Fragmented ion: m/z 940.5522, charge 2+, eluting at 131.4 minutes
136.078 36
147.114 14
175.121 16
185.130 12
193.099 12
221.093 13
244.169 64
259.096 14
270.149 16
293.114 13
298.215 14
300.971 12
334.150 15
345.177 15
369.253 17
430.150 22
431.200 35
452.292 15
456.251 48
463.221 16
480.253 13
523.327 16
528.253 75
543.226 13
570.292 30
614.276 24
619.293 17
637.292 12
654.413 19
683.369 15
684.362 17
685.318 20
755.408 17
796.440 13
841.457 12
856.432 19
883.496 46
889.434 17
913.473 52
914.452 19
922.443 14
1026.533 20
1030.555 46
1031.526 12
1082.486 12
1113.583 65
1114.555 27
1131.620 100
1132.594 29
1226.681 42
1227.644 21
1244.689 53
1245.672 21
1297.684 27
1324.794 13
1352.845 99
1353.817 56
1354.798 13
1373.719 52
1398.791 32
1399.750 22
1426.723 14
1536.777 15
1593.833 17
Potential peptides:
#1 IALALTAISLGTARPPPSM, secure, 99%
Modifications: none | Monoisotopic mass: 1879.0601 Da | Error: +15.8 ppm | Share of listed intensity explained: 32% | Cleavages seen: 14 of 18 | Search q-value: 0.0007
Annotated peaks: b2 at 185.130 | b3 at 298.215 | y3 at 334.150 | b4 at 369.253 | y4 at 431.200 | y5 at 528.253 | b7 at 654.413 | y6 at 684.362 | y7 at 755.408 | y8 at 856.432 | y9 at 913.473 | y10 at 1026.533 | y11 at 1113.583 | y12 at 1226.681 | y13 at 1297.684 | b14 at 1352.845

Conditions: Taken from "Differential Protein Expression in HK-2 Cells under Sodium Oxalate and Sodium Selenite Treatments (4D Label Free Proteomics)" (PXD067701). Organism of origin: Homo sapiens. Conditions of this sample: strain: HK-2; material: cells. Digestion: trypsin. The measurements used Q Exactive as the mass spectrometer and HCD for fragmentation.